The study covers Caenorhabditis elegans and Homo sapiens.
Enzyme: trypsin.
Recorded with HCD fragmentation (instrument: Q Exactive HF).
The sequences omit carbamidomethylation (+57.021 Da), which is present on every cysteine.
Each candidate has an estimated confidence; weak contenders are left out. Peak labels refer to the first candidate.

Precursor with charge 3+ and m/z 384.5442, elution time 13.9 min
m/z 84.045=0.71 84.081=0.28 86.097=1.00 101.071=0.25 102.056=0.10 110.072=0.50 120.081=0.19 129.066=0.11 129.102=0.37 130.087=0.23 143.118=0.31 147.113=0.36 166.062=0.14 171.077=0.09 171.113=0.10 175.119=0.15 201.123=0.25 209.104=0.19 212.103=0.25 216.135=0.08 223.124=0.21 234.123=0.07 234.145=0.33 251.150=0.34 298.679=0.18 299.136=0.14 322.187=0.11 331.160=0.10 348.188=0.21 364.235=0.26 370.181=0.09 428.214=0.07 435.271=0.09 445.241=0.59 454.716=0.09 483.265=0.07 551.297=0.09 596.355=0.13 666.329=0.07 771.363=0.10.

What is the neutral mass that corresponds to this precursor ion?
1150.611 Da. Working: subtract the proton mass 1.00728 from the m/z, then multiply by 3.

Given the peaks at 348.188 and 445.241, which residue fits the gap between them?
Observed 97.053, residue mass 97.053, matched to proline (P).

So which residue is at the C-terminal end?
Lysine, symbol K.

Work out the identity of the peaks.
147.113 -> y1 +K; 234.145 -> y2 +S; 348.188 -> y3 +N; 445.241 -> y4 +P; 223.124 -> y4++; 364.235 -> b3 +ILH; 435.271 -> b4 +A; 129.102 -> y1-H2O; 130.087 -> y1-NH3; 216.135 -> y2-H2O; 331.160 -> y3-NH3; 428.214 -> y4-NH3; 771.363 -> y8-NH3; 454.716 -> y9-NH3++; 209.104 -> internal HA; 212.103 -> internal PN; 251.150 -> internal LH; 299.136 -> internal PNS; 322.187 -> internal LHA; 84.045 -> imm(Q-NH3); 84.081 -> imm(K-NH3); 86.097 -> imm(L/I); 101.071 -> imm(Q); 110.072 -> imm(H)

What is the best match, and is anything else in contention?
1) ILHASGQPNSK	95%

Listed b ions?
b3 and b4.

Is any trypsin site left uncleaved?
There are none.

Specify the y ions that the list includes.
y1, y2, y3 and y4.